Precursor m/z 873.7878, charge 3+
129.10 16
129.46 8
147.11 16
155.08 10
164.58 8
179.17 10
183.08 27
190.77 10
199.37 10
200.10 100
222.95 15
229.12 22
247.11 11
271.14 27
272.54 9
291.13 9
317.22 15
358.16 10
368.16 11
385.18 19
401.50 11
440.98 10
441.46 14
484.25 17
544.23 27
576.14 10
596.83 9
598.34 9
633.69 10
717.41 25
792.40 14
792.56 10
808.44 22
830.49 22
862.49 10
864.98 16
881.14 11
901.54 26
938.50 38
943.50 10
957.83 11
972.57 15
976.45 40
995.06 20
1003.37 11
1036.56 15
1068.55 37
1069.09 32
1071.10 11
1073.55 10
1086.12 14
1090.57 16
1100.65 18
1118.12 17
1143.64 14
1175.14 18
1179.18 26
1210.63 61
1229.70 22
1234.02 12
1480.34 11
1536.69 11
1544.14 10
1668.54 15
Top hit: AQANVM(+15.99)LFLEEKEQAALSQANGIK - 0.90
Modified residues: oxidation on M6
Error: +1.6 ppm
Bonds covered: 7 of 23
Neutral mass: 2618.342 Da
Residues whose order the peaks leave open: A1-Q2, M6-L7, F8-N21, G22-I23
Ion assignments: 147.11 y1, 317.22 y3, 938.50 y17^2, 1068.55 y19^2, 1210.63 y22^2, 200.10 b2, 271.14 b3, 385.18 b4, 484.25 b5, 129.10 y1-H2O, 1036.56 y19-CH4SO^2, 183.08 b2-NH3, 368.16 b4-NH3

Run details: Species: Homo sapiens. Proteins were proteolysed with trypsin. Fragmented using HCD.